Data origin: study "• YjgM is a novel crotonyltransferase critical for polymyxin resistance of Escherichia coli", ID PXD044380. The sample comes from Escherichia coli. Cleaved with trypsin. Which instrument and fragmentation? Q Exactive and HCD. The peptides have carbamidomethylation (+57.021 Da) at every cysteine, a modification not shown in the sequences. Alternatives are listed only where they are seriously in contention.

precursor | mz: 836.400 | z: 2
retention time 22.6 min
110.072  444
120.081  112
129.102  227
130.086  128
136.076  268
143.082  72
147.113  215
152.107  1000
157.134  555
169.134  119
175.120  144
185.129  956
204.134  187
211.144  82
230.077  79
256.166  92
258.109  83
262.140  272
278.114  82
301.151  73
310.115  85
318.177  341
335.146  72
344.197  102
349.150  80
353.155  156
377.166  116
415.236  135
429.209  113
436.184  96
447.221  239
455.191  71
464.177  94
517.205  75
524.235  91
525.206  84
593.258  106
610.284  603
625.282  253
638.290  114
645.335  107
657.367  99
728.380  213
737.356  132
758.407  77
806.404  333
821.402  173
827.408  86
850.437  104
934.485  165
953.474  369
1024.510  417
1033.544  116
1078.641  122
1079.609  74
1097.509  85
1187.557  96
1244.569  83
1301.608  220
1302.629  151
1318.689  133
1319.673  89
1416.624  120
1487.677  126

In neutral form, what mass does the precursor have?
Applying (m/z − 1.00728) × 2 yields 1670.785 Da.

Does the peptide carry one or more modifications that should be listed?
Affirmative: crotonylation on K10.

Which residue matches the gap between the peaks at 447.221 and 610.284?
The residue matching the gap of 163.063 is tyrosine (Y), residue mass 163.063.

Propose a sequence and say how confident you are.
IAADGGYAFK(+68.03)YENGK (prob. 0.90)

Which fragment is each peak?
  185.129 b2
  610.284 y5
  157.134 a2
  1024.510 y8
  953.474 y7
  318.177 y3
  806.404 y6
  136.076 Y immonium
  447.221 y4
  129.102 y1-H2O
  1301.608 y11
  147.113 y1
  204.134 y2
  415.236 int. AFK(+68.03)
  130.086 y1-NH3
  1487.677 y13
  429.209 y4-H2O
  120.081 F immonium
  593.258 y5-NH3
  344.197 int. FK(+68.03)
  464.177 int. YENG
  256.166 b3
  258.109 int. AAD
  278.114 int. GGY
  349.150 int. GGYA
  230.077 int. DGG
  301.151 y3-NH3
  143.082 int. AA